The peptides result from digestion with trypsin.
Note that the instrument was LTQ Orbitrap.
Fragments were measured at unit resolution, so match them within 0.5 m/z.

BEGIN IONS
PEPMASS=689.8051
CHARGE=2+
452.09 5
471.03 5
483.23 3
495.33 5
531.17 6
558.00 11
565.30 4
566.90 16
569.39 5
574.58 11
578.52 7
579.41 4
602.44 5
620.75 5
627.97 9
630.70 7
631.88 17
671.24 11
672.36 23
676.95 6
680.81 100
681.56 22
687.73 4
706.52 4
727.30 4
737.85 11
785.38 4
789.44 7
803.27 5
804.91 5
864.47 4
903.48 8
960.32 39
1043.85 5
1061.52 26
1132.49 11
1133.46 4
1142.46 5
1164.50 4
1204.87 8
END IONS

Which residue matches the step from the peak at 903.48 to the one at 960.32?
gap=56.84; residue=glycine (G); residue mass=57.02

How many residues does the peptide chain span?
Its length is 11 residues.

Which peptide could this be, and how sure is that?
VFATGNEY[+79.9663]LER
Match probability: 0.99
Close rivals: none found

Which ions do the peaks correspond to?
y5 789.44, y6 903.48, y7 960.32, y8 1061.52, y9 1132.49, y9++ 566.90, y9-H2O++ 558.00, p-H2O++ 680.81, y9 13C 1133.46

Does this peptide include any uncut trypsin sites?
None were missed.

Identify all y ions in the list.
y5, y6, y7, y8 and y9.

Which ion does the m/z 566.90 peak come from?
m/z 566.90 is assigned as y9++, that is, the last 9 residues (ATGNEYLER), charge 2+.